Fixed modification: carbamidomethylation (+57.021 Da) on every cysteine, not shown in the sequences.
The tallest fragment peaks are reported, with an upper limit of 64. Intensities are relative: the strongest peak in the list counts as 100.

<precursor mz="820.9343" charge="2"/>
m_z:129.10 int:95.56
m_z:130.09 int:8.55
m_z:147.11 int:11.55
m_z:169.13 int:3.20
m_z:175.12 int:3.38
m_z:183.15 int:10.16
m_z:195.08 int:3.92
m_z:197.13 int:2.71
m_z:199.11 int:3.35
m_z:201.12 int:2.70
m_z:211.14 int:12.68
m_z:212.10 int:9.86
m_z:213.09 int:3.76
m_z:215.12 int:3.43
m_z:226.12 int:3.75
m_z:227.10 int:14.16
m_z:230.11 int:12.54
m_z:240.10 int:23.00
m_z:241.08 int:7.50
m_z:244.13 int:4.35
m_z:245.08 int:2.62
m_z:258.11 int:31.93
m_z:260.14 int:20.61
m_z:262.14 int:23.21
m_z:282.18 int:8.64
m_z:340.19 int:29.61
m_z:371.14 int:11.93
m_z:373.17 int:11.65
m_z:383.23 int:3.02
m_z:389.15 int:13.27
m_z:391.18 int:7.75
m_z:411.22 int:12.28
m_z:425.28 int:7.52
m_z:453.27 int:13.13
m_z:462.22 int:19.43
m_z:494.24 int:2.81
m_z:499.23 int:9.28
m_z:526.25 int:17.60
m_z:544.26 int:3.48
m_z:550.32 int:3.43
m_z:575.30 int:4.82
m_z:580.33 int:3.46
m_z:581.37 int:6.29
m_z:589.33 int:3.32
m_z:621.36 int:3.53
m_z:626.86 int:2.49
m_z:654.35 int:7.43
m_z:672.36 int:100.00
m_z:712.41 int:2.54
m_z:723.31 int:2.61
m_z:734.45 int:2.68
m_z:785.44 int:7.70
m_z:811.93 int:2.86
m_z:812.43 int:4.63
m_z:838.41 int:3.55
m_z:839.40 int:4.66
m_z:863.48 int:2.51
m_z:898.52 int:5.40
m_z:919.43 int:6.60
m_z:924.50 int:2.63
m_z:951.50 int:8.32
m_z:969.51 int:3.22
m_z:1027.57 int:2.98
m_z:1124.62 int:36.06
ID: no peptide assigned

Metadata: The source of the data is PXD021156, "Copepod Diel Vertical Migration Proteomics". The sample: organism: Pleuromamma xiphias; material: whole body (single copepod); setting: open ocean, subtropical Atlantic, plankton tow. Protease: trypsin. Recorded with HCD fragmentation (instrument: Q Exactive).